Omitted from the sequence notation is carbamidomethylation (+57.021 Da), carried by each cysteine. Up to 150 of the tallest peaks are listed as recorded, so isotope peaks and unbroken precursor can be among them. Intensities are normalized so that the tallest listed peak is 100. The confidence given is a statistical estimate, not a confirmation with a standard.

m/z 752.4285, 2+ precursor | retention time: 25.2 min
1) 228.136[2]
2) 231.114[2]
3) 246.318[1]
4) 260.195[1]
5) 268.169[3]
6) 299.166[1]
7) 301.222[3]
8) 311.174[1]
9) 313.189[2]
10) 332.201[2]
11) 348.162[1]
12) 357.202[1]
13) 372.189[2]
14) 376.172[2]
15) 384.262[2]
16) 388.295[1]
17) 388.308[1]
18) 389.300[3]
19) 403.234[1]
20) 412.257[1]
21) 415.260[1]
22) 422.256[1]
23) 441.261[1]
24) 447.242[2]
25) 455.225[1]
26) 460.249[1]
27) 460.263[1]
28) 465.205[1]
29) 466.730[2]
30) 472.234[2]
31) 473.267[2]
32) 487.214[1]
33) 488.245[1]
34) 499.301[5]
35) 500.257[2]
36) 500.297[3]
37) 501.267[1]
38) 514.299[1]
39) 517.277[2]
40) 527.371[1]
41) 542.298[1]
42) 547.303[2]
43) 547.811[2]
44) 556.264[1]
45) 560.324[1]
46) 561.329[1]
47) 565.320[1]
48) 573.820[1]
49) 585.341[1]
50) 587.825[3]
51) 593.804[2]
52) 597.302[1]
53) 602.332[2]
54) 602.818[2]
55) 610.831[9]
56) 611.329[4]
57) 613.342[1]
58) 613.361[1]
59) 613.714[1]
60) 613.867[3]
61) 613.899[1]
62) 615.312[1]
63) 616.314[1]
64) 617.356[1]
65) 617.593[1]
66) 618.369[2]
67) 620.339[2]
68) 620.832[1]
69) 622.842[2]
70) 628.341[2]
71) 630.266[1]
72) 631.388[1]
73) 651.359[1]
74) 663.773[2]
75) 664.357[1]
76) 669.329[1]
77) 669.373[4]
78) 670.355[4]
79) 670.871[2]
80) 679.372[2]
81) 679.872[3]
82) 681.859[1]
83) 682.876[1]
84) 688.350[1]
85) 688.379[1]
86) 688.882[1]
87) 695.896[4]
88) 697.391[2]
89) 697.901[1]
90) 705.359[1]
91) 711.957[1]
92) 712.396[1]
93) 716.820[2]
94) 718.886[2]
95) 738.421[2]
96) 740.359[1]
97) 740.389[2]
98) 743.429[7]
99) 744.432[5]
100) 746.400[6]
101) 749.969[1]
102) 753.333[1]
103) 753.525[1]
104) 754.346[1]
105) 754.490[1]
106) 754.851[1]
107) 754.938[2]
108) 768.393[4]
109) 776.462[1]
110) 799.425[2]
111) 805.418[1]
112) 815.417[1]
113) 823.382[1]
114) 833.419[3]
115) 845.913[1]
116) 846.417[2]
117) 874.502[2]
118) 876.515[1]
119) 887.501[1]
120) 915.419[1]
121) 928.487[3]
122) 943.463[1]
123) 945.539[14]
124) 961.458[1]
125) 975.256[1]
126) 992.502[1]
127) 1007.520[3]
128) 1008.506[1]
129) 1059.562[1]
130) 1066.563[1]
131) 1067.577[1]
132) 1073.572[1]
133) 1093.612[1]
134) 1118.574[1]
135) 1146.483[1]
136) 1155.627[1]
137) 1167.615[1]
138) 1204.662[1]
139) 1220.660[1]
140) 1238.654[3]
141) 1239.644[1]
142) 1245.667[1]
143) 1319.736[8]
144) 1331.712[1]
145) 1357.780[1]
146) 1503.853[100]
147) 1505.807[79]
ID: IAVQFAKENDKLK
Confidence: very strong
Alternatives: none
Modified residues: none; Monoisotopic mass: 1502.8457 Da; Matched intensity: 40%; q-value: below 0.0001; Source protein: Large ribosomal subunit protein uL10 (rplJ, B8GZW1); Protein positions: 92-104; Organism: Caulobacter vibrioides; Precursor neutral mass: 1502.842 Da; Residues whose order the peaks leave open: none
Fragment annotation: 260.20 -> y2, 384.26 -> a4, 388.30 -> y3, 412.26 -> b4, 473.27 -> y8^2, 501.27 -> b9^2, 542.30 -> b5-17, 602.33 -> y10-17^2, 610.83 -> y10^2, 611.33 -> y10^2+i, 613.34 -> b6-17, 617.36 -> y5, 622.84 -> b11^2, 651.36 -> y11-18^2, 670.87 -> b12-17^2, 679.37 -> b12^2, 695.90 -> y12^2, 743.43 -> prec-18^2, 746.40 -> y6, 874.50 -> y7, 887.50 -> b8, 945.54 -> y8, 1220.66 -> y10, 1319.74 -> y11, 1503.85 -> prec

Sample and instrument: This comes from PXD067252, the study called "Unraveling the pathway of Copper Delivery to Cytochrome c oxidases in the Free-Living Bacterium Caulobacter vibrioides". Species sampled: Caulobacter vibrioides NA1000. The sample: strain: NA1000; material: whole cells. The sample was digested using trypsin. Instrument = timsTOF Pro.